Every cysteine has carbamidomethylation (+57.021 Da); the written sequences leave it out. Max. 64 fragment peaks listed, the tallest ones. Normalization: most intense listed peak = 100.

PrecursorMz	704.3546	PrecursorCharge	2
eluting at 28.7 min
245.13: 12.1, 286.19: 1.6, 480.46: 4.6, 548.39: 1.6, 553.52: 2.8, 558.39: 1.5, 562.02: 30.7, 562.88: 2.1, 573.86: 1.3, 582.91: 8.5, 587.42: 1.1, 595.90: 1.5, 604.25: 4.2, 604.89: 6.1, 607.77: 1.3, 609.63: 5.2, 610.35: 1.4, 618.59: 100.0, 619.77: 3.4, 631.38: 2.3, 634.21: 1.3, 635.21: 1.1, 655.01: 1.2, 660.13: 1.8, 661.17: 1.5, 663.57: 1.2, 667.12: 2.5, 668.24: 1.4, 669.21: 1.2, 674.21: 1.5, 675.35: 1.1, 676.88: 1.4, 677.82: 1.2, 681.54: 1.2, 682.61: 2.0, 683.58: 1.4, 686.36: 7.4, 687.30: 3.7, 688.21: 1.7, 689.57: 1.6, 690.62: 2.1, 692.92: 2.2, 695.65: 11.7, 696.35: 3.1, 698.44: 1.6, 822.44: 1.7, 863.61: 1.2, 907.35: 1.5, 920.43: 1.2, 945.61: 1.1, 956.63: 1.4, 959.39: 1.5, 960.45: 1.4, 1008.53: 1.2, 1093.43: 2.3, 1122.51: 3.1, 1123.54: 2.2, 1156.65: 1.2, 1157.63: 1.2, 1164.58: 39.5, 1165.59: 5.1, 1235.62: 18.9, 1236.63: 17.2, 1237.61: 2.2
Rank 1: HNTVEQLHYIPG, 99%
Modifications: none
Chemical formula: C63H94N18O19
Calculated mass: 1406.6943 Da
Error: +0.3 ppm
Explained intensity: 53%
Bond coverage: 3 of 11
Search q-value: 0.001
Specificity: one end was not made by the enzyme
Assigned peaks: 480.46 b8++ | 1122.51 b9 | 562.02 b9++ | 1235.62 b10 | 618.59 b10++ | 695.65 prec-H2O++ | 1123.54 b9 isotope | 1236.63 b10 isotope

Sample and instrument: Conditions of this sample: run type: standard; material: synthetic tryptic peptide pool. The instrument in this experiment was Orbitrap Fusion ETD; ions were fragmented by CID. Expect fragment mass errors of up to 0.5 m/z. Origin: chemical peptide synthesis.